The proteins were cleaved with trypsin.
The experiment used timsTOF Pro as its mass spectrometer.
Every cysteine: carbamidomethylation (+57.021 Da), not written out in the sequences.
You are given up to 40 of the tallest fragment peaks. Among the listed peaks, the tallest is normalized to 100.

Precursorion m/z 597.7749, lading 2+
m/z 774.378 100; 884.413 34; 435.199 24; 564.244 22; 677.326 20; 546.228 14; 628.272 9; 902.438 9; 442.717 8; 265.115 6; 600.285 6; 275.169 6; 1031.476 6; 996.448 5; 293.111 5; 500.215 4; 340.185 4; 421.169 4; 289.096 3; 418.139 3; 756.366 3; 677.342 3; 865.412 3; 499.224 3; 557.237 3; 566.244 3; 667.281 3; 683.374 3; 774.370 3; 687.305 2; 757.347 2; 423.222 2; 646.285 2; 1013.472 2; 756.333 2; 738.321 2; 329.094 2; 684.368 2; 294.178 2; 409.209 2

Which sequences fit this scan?
YEQPLECGAK
Probability: 99%

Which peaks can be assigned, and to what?
a_2 265.115, y_3 275.169, int CGA 289.096, b_2 293.111, int PLE 340.185, int ECGA 418.139, b_3 421.169, y_4 435.199, y_8-H2O 2+ 442.717, b_4-H2O 500.215, y_5-H2O 546.228, int PLECG 557.237, y_5 564.244, int PLECGA 628.272, y_6 677.326, y_7-H2O 756.366, y_7-NH3 757.347, y_7 774.378, y_8 902.438, y_9-H2O 1013.472, y_9 1031.476

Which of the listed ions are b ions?
b2 and b3.

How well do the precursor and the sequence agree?
Theoretical m/z = 597.7766, thus error = -2.9 ppm.

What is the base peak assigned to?
The m/z 774.378 peak is y_7, meaning the last 7 residues (PLECGAK), charge 1+.